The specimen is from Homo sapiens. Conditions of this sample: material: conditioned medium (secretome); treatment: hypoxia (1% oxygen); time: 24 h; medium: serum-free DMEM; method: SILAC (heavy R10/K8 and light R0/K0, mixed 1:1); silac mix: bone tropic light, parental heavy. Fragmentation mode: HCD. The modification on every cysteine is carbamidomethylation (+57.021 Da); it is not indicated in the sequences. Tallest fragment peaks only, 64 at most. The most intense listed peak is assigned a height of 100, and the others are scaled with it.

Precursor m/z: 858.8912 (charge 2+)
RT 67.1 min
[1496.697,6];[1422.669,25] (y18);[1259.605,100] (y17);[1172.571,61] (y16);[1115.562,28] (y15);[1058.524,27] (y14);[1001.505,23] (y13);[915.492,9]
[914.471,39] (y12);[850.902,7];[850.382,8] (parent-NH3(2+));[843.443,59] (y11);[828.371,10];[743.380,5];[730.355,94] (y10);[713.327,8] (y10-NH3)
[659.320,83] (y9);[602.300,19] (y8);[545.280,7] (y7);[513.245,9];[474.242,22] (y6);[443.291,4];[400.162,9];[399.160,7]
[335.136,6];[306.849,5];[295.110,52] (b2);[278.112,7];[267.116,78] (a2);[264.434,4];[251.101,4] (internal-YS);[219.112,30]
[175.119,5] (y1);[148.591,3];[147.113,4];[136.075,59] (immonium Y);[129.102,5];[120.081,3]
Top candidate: YMYSGGGSALAGGAGGGAGR - 99%
Precursor mass error: -0.4 ppm
Share of listed intensity explained: 86%
Bonds covered: 14 of 19
Protein: Polypeptide N-acetylgalactosaminyltransferase 2 (GALNT2, Q10471)
Neutral mass: 1715.768 Da
Residues the ladder does not order: Y1-M2, G15-G19